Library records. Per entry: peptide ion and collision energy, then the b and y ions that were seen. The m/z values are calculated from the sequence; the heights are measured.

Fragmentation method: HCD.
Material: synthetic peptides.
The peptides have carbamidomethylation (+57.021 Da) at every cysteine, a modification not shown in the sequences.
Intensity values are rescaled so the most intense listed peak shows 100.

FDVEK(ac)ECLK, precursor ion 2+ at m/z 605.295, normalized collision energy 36
263.103  100.0 [b2]
848.418  85.0 [y6]
719.376  78.0 [y5]
420.228  62.0 [y3]
947.487  53.0 [y7]
549.270  49.0 [y4]
1062.514  38.0 [y8]
147.113  19.0 [y1]
260.197  14.0 [y2]
362.171  8.0 [b3]
360.191  2.0 [y5²⁺]
474.247  2.0 [y7²⁺]
491.214  2.0 [b4]

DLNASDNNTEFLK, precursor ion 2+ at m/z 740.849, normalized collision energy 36
229.118  100.0 [b2]
343.161  72.4 [b3]
407.265  58.6 [y3]
1067.500  51.7 [y9]
147.113  48.3 [y1]
260.197  34.5 [y2]
536.308  27.6 [y4]
637.356  24.1 [y5]
865.441  24.1 [y7]
980.468  24.1 [y8]
414.198  20.7 [b4]
1138.537  20.7 [y10]
751.398  13.8 [y6]
1252.580  10.3 [y11]

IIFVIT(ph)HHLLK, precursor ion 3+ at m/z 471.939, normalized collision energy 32
594.320  100.0 [y9²⁺]
227.175  91.0 [b2]
147.113  77.0 [y1]
260.197  64.0 [y2]
647.399  52.0 [y5]
510.340  46.0 [y4]
471.252  41.0 [y7²⁺]
520.786  29.0 [y8²⁺]
373.281  27.0 [y3]
941.497  25.0 [y7]
650.862  18.0 [y10²⁺]
1041.528  17.0 [b8]
828.413  14.0 [y6]
1040.565  12.0 [y8]
324.203  9.0 [y5²⁺]
374.244  5.0 [b3]

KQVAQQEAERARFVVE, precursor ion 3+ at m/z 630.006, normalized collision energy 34
816.429  100.0 [y14²⁺]
880.458  73.0 [y15²⁺]
766.894  58.8 [y13²⁺]
148.060  36.5 [y1]
731.376  12.7 [y12²⁺]
257.161  11.1 [b2]
538.796  11.1 [y9²⁺]
667.347  9.5 [y11²⁺]
247.129  6.4 [y2]
356.229  6.4 [b3]
438.756  6.4 [y7²⁺]
720.404  4.8 [y6]
812.426  4.8 [b7]
342.195  3.2 [b6²⁺]
406.717  3.2 [b7²⁺]
603.317  3.2 [y10²⁺]
870.979  3.2 [b15²⁺]
683.383  1.6 [b6]

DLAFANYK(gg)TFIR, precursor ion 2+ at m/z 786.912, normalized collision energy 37
229.118  100.0 [b2]
1126.600  85.0 [y8]
1055.563  69.0 [y7]
300.155  55.0 [b3]
1273.669  44.0 [y9]
941.520  39.0 [y6]
778.457  38.0 [y5]
536.319  31.0 [y4]
175.119  28.0 [y1]
1344.706  25.0 [y10]
435.271  12.0 [y3]
288.203  9.0 [y2]
471.264  6.0 [y6²⁺]
447.224  5.0 [b4]

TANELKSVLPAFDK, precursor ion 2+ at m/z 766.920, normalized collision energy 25
577.298  100.0 [y5]
876.483  66.7 [y8]
680.877  50.0 [y12²⁺]
956.541  50.0 [b9]
262.140  33.3 [y2]
416.178  33.3 [b4]
529.262  33.3 [b5]
690.382  33.3 [y6]
1004.578  33.3 [y9]
147.113  16.7 [y1]
409.208  16.7 [y3]

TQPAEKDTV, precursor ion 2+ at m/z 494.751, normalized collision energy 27
871.416  100.0 [b8]
118.086  70.0 [y1]
770.368  45.0 [b7]
436.211  35.0 [b8²⁺]
655.341  35.0 [b6]
219.134  30.0 [y2]
385.688  10.0 [b7²⁺]

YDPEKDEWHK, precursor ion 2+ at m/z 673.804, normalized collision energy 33
534.759  100.0 [y8²⁺]
1068.511  16.0 [y8]
842.416  12.0 [y6]
279.098  9.0 [b2]
592.273  9.0 [y9²⁺]
714.321  9.0 [y5]
147.113  6.0 [y1]
284.172  6.0 [y2]
599.294  6.0 [y4]
971.458  6.0 [y7]
470.251  5.0 [y3]
421.711  2.0 [y6²⁺]
877.357  2.0 [b7]
1063.437  2.0 [b8]
1200.496  2.0 [b9]
486.233  1.0 [y7²⁺]

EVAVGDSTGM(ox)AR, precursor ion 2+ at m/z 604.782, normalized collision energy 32
810.341  100.0 [y8]
300.155  39.0 [b3]
229.118  30.0 [b2]
980.447  24.0 [y10]
638.293  23.0 [y6]
909.409  23.0 [y9]
753.320  15.0 [y7]
450.213  8.0 [y4]
551.261  8.0 [y5]
455.208  3.0 [y9²⁺]
175.119  2.0 [y1]
246.156  2.0 [y2]
399.224  2.0 [b4]

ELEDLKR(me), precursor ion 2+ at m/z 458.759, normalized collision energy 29
674.383  100.0 [y5]
545.341  58.0 [y4]
189.135  32.0 [y1]
394.237  30.0 [y6²⁺]
317.230  25.0 [y2]
337.695  22.0 [y5²⁺]
243.134  18.0 [b2]
273.174  13.0 [y4²⁺]
787.467  8.0 [y6]
487.203  2.0 [b4]
728.383  2.0 [b6]

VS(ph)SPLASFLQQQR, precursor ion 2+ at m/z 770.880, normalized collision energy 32
906.479  100.0 [y7]
977.516  79.0 [y8]
819.447  37.0 [y6]
672.379  30.0 [y5]
1187.653  30.0 [y10]
594.330  29.0 [y10²⁺]
559.295  26.0 [y4]
1090.600  18.0 [y9]
431.236  15.0 [y3]
175.119  7.0 [y1]
303.178  7.0 [y2]
1274.685  3.0 [y11]
267.074  1.0 [b2]
637.846  1.0 [y11²⁺]

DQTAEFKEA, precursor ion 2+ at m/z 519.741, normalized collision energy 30
244.093  100.0 [b2]
795.388  37.0 [y7]
347.193  35.0 [y3]
494.261  28.0 [y4]
694.341  24.0 [y6]
345.140  19.0 [b3]
623.304  17.0 [y5]
219.098  5.0 [y2]
416.178  3.0 [b4]
545.220  3.0 [b5]
347.674  2.0 [y6²⁺]
475.217  2.0 [b8²⁺]
949.426  2.0 [b8]

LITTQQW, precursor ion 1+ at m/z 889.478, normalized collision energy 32
227.175  100.0 [b2]
205.097  74.2 [y1]
333.156  69.1 [y2]
328.223  49.5 [b3]
557.329  22.7 [b5]
685.388  20.6 [b6]
461.214  17.5 [y3]
429.271  13.4 [b4]
562.262  8.2 [y4]
663.310  8.2 [y5]